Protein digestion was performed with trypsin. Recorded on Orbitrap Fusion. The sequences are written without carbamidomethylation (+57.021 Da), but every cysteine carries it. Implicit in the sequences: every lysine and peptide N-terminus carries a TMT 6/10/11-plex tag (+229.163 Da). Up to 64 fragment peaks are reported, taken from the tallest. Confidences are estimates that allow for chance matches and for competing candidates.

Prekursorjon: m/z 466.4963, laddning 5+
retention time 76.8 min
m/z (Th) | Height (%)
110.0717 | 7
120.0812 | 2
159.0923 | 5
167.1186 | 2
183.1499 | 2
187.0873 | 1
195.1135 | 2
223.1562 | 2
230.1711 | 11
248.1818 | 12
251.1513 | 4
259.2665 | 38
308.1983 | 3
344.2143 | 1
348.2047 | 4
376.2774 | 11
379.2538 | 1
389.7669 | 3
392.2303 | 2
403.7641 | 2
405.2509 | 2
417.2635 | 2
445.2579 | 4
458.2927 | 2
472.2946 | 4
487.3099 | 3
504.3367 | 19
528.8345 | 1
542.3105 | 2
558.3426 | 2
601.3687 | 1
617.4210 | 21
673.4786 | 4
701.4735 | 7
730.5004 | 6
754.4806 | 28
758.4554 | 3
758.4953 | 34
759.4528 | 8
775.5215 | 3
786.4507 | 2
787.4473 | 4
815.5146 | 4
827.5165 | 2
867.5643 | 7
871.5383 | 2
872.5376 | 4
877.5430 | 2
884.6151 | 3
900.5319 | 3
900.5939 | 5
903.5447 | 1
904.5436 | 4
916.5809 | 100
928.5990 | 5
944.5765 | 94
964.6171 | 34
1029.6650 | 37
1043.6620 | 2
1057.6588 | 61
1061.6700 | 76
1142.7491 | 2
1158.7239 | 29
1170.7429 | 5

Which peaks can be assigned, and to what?
| m/z | ion |
|---|---|
| 110.0717 | immonium H |
| 159.0923 | immonium W |
| 167.1186 | int. PP-CO |
| 195.1135 | int. PP |
| 223.1562 | int. LH-CO |
| 230.1711 | whole tag |
| 251.1513 | int. LH |
| 308.1983 | int. IPP |
| 344.2143 | b1 |
| 348.2047 | int. PLH |
| 376.2774 | y1 |
| 405.2509 | int. IPPP |
| 445.2579 | int. PPLH |
| 487.3099 | y2-NH3 |
| 504.3367 | y2 |
| 542.3105 | int. PPPLH |
| 558.3426 | int. PPLHL |
| 601.3687 | int. KGW |
| 617.4210 | y3 |
| 673.4786 | a2 |
| 701.4735 | b2 |
| 730.5004 | a3 |
| 754.4806 | y4 |
| 758.4953 | b3 |
| 867.5643 | y5 |
| 916.5809 | a4 |
| 944.5765 | b4 |
| 964.6171 | y6 |
| 1029.6650 | a5 |
| 1057.6588 | b5 |
| 1061.6700 | y7 |
| 1142.7491 | a6 |
| 1158.7239 | y8 |
| 1170.7429 | b6 |

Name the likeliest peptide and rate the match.
NKGWLIPPPLHLQK
Est. probability: 99%

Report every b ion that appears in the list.
b1, b2, b3, b4, b5 and b6.

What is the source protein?
Uncharacterized protein YvdQ (yvdQ, O06998), residues 153 to 166.